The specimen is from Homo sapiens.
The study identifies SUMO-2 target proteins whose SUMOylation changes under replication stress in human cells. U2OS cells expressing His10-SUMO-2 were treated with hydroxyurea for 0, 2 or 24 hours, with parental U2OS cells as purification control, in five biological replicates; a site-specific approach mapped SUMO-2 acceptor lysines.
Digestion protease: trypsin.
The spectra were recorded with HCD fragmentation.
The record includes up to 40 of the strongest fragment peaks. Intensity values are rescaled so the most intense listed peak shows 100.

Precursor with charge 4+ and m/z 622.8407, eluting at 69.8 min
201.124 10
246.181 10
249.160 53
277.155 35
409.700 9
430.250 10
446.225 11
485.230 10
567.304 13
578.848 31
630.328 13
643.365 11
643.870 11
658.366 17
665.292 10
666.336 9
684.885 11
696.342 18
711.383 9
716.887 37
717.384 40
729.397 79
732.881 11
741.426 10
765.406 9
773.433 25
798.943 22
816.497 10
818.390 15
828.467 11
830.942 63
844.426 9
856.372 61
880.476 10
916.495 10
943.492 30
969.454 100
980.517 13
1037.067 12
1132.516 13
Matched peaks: 246.181 y2, 578.848 y10^2, 643.365 y11^2, 716.887 y12^2, 773.433 y13^2, 830.942 y14^2, 880.476 y15^2, 980.517 y17^2, 1037.067 y18^2, 658.366 b6, 729.397 b7, 828.467 b8, 943.492 b9, 201.124 y4-NH3^2, 684.885 y12-CH4SO^2, 741.426 y13-CH4SO^2, 798.943 y14-CH4SO^2, 711.383 b7-H2O, 430.250 int. GMKL, 643.870 y11^2 isotope, 717.384 y12^2 isotope
Likeliest peptide: VGMKLEAVDLM[+15.9949]EPRLIC[+57.0215]VATVK (confidence 0.90)
Modifications: oxidation on M11 and carbamidomethylation on C17 | Molecular formula: C108H190N28O32S3 | Monoisotopic mass: 2487.3263 Da | Explained intensity: 53% | Protein: Lethal(3)malignant brain tumor-like protein 2 (L3MBTL2, Q969R5) | Taxon: Homo sapiens | Neutral mass: 2487.334 Da
Likely interfering peptide: LYLC[+57.0215]EFC[+57.0215]LK/2 at m/z 623.31, with 277.155 b2, 696.342 y5, 856.372 y6, 969.454 y7, 1132.516 y8